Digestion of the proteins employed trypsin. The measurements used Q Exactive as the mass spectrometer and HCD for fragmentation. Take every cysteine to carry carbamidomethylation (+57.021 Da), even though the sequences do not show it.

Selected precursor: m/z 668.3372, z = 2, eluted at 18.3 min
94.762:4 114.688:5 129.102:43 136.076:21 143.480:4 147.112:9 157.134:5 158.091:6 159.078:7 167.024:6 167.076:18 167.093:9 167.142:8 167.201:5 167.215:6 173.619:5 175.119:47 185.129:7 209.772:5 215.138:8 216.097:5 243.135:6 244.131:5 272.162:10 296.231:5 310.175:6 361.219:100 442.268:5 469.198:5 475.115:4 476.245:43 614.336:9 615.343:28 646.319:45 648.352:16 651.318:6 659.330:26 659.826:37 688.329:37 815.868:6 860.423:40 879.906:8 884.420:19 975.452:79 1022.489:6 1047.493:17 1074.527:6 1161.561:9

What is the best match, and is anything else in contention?
TGLYGRPDDVSR - 0.99

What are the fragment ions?
136.076,imm Y
158.091,y1-NH3
159.078,b2
175.119,y1
272.162,b3
361.219,y3
476.245,y4
648.352,b6
659.330,precursor-H2O(2+)
659.826,precursor-NH3(2+)
688.329,y6
860.423,b8
884.420,y8-NH3
975.452,b9
1047.493,y9-NH3
1074.527,b10
1161.561,b11

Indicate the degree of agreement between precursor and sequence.
The deviation from the calculated m/z of 668.3362 is +1.5 ppm.

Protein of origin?
Collagen IV NC1 domain-containing protein (PSYICH_LOCUS8565, A0A9P0D0J9), residues 33 to 44.